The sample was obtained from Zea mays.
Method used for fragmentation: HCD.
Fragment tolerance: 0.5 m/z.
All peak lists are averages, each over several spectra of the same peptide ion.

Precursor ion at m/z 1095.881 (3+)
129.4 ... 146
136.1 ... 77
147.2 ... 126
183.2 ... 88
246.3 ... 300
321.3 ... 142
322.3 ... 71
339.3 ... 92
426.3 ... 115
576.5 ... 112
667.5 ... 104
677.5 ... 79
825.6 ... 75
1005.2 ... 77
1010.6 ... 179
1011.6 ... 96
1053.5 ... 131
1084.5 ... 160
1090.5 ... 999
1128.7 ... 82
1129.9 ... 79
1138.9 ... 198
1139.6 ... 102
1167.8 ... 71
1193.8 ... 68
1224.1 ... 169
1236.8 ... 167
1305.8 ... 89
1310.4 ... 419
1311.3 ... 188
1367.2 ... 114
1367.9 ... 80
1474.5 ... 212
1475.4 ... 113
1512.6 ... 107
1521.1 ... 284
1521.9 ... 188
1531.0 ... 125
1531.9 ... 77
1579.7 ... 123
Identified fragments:
- 147.2: y1+
- 246.3: y2+
- 576.5: y6+
- 677.5: y7+
- 1010.6: y10+
- 1128.7: y22++
- 1236.8: y24++
- 1310.4: y25++
- 1474.5: y28++
- 1531.0: y29++
- 1579.7: y30++
- 1053.5: y30+++
- 339.3: b3+
- 426.3: b4+
- 667.5: b6+
- 825.6: b15++
- 1138.9: b21++
- 1224.1: b23++
- 1521.1: b29++
- 321.3: b3-H2O+
- 136.1: Imm-Y
- 1011.6: y10+ isotope
Best match: KPLSQIFSEFTGGTRPVEGEDGLYTGTGDVK [99%]
Mods: none; Elemental formula: C145H225N37O50; Monoisotopic mass: 3284.6201 Da; Residues whose order the peaks leave open: Q5-I6, S8-E9, F10-R15, P16-D21, G22-L23, G26-D29